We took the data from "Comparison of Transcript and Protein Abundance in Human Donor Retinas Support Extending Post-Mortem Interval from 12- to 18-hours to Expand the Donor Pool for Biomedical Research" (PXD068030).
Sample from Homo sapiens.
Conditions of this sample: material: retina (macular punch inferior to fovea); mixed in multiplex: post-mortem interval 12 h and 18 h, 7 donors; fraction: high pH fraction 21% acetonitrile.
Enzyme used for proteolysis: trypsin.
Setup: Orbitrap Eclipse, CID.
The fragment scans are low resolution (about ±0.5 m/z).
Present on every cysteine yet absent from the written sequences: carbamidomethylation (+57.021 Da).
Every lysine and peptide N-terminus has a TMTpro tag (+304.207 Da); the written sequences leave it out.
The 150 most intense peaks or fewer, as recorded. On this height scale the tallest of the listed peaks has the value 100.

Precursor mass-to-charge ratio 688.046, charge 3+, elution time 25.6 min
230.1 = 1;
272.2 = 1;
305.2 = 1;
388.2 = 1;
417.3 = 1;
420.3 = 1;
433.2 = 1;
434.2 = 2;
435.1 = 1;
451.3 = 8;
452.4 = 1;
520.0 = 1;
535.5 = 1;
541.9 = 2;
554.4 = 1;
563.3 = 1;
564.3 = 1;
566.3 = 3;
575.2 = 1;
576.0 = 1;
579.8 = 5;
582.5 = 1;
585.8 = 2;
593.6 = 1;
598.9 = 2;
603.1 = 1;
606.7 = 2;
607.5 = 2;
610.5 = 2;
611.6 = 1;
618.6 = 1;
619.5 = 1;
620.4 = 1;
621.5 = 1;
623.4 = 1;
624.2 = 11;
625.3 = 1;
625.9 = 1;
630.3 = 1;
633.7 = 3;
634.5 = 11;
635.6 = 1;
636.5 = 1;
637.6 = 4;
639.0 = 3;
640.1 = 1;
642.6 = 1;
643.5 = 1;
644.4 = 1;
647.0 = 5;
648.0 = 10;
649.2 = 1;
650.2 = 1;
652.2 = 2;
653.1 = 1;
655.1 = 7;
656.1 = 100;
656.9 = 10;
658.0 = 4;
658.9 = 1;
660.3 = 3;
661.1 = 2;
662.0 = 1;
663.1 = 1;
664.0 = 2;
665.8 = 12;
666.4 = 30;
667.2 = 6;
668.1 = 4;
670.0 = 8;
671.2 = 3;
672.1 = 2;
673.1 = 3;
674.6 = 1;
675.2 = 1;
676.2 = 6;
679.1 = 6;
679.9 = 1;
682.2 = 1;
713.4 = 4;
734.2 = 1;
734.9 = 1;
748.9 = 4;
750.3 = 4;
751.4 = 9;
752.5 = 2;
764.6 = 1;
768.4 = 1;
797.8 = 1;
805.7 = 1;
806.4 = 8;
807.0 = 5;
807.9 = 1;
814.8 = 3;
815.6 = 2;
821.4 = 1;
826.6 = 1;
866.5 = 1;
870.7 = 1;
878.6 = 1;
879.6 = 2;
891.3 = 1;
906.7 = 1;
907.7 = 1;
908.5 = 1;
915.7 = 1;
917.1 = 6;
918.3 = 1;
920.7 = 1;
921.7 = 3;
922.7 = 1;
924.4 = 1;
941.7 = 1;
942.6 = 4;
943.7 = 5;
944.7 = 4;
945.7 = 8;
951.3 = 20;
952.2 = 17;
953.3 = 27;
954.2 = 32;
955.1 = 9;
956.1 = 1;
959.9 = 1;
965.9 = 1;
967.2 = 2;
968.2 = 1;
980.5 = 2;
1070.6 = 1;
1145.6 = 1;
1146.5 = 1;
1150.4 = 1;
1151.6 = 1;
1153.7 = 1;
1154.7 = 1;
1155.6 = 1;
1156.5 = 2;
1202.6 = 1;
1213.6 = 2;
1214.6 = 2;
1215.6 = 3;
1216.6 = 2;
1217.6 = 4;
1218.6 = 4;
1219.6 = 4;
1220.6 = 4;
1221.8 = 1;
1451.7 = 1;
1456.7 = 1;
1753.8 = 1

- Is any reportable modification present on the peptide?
  No, none.

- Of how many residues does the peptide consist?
  Number of residues: 10.

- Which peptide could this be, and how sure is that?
  EESKNDNADK
Probability: 99%
Also possible: none in contention

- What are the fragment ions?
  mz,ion
451.3,y1
566.3,y2
751.4,y4
750.3,y8^2
541.9,b4^2
656.1,b6^2
713.4,b7^2
748.9,b8^2
452.4,y1 13C
752.5,y4 13C

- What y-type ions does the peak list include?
  y1, y2, y4 and y8.